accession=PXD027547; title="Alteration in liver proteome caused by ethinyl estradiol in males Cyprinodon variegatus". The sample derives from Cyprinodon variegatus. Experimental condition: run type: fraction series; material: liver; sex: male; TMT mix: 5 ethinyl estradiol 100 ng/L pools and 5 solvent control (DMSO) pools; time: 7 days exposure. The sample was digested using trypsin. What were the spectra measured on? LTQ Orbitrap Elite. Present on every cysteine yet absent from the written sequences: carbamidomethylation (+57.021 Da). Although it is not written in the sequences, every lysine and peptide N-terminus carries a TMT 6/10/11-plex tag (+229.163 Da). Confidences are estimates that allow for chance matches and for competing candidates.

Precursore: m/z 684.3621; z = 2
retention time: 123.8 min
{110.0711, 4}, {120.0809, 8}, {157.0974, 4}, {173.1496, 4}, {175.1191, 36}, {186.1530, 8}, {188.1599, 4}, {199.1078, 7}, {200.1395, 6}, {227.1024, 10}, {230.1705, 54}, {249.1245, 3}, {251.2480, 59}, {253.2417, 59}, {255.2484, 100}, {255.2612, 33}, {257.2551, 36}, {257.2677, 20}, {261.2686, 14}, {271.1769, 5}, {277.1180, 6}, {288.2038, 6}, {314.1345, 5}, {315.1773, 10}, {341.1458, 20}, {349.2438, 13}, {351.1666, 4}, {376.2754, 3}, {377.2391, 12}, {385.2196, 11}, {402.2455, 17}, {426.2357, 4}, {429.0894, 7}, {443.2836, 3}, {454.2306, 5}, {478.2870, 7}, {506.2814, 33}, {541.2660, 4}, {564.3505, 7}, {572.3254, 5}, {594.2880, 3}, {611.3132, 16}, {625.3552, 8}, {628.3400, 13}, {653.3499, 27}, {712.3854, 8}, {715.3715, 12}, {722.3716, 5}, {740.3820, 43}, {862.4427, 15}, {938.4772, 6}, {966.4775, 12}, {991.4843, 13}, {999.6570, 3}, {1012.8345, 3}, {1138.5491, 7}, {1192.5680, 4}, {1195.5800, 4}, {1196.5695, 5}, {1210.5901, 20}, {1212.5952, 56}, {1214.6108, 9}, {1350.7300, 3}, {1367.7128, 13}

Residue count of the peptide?
The peptide has 9 residues.

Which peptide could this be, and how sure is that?
1) FEFSPENLR (prob. 99%)

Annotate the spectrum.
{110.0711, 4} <?>, {120.0809, 8} <imm(F)>, {157.0974, 4} <?>, {173.1496, 4} <?>, {175.1191, 36} <y1>, {186.1530, 8} <?>, {188.1599, 4} <?>, {199.1078, 7} <?>, {200.1395, 6} <?>, {227.1024, 10} <?>, {230.1705, 54} <intact tag>, {249.1245, 3} <?>, {251.2480, 59} <?>, {253.2417, 59} <?>, {255.2484, 100} <?>, {255.2612, 33} <?>, {257.2551, 36} <?>, {257.2677, 20} <?>, {261.2686, 14} <?>, {271.1769, 5} <y2-NH3>, {277.1180, 6} <?>, {288.2038, 6} <y2>, {314.1345, 5} <int(SPE)>, {315.1773, 10} <?>, {341.1458, 20} <int(PEN)>, {349.2438, 13} <a1>, {351.1666, 4} <?>, {376.2754, 3} <?>, {377.2391, 12} <b1>, {385.2196, 11} <y3-NH3>, {402.2455, 17} <y3>, {426.2357, 4} <?>, {429.0894, 7} <?>, {443.2836, 3} <?>, {454.2306, 5} <int(PENL)>, {478.2870, 7} <a2>, {506.2814, 33} <b2>, {541.2660, 4} <?>, {564.3505, 7} <?>, {572.3254, 5} <?>, {594.2880, 3} <?>, {611.3132, 16} <y5-NH3>, {625.3552, 8} <a3>, {628.3400, 13} <y5>, {653.3499, 27} <b3>, {712.3854, 8} <a4>, {715.3715, 12} <y6>, {722.3716, 5} <b4-H2O>, {740.3820, 43} <b4>, {862.4427, 15} <y7>, {938.4772, 6} <a6>, {966.4775, 12} <b6>, {991.4843, 13} <y8>, {999.6570, 3} <?>, {1012.8345, 3} <?>, {1138.5491, 7} <?>, {1192.5680, 4} <?>, {1195.5800, 4} <?>, {1196.5695, 5} <?>, {1210.5901, 20} <?>, {1212.5952, 56} <?>, {1214.6108, 9} <?>, {1350.7300, 3} <?>, {1367.7128, 13} <prec>

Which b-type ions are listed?
b1, b2, b3, b4 and b6.